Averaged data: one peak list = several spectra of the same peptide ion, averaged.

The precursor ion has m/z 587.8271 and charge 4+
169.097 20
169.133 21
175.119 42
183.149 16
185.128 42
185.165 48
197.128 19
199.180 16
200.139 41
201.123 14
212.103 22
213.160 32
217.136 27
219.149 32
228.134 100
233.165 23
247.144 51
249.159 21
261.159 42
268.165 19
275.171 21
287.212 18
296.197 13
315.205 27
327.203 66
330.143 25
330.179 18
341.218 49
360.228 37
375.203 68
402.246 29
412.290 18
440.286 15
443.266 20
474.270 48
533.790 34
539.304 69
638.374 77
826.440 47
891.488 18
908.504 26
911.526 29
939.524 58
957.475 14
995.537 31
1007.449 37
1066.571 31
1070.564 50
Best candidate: LAALRDEGIMLVASGNVVHNLR, probability 99%
Formula: C101H174N32O30S
Theoretical neutral mass: 2347.2794 Da
Share of listed intensity explained: 36%
Bond coverage: 11 of 21
From protein: 4,5-DOPA dioxygenase extradiol (ygiD, P24197)
Location: 159-180
Protein's organism: Escherichia coli
Order not shown by the fragments: L1-A2, A3-G8, L11-V12, G15-V17, N20-L21
Labelled peaks:
m/z 175.119: y1
m/z 185.128: b2
m/z 330.143: internal ASGN
m/z 402.246: y3
m/z 533.790: y10^2
m/z 539.304: y4
m/z 638.374: y5
m/z 826.440: b8
m/z 908.504: y8
m/z 911.526: a9
m/z 939.524: b9
m/z 995.537: y9
m/z 1066.571: y10
m/z 1070.564: b10

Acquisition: Sample source (organism): Escherichia coli. The spectra were recorded with HCD fragmentation.